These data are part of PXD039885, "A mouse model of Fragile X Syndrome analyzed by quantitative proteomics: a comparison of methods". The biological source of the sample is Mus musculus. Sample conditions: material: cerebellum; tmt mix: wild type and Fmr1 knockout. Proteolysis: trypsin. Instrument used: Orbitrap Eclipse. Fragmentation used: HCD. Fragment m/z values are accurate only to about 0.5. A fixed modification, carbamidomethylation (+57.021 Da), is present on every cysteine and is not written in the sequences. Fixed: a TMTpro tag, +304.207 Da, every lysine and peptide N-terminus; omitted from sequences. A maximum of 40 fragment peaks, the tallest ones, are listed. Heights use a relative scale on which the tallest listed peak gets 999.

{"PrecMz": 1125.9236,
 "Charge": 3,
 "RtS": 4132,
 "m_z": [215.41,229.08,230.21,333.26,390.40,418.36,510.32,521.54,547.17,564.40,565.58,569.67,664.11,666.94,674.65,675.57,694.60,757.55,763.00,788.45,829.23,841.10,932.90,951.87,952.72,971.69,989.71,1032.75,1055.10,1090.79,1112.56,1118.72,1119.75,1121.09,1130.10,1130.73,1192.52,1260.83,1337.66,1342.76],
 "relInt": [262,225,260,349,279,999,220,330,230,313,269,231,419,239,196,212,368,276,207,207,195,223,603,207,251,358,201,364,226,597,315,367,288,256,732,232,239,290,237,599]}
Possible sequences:
  LFEYGGFPPEANYLFLGDYVDRGK (90%)
Elemental formula: C148[13C]14H233N31[15N]4O43; Monoisotopic mass: 3374.7473 Da; Error: +0.5 ppm; Matched intensity: 34%; Backbone bonds with an ion: 8 of 23; Protein: Serine/threonine-protein phosphatase PP1-beta catalytic subunit (Ppp1cb, P62141); Residues: 74-97; Species: Mus musculus; Order not shown by the fragments: F2-E3, Y4-G6, E10-A11, N12-F15, L16-D18, Y19-K24
Peak labels: 390.40 is a1 or y4²⁺, 418.36 is b1, 521.54 is y6²⁺, 664.11 is y9²⁺, 694.60 is b3, 932.90 is y13²⁺, 971.69 is b6, 1032.75 is y15²⁺, 1118.72 is b7, 1119.75 is b7 isotope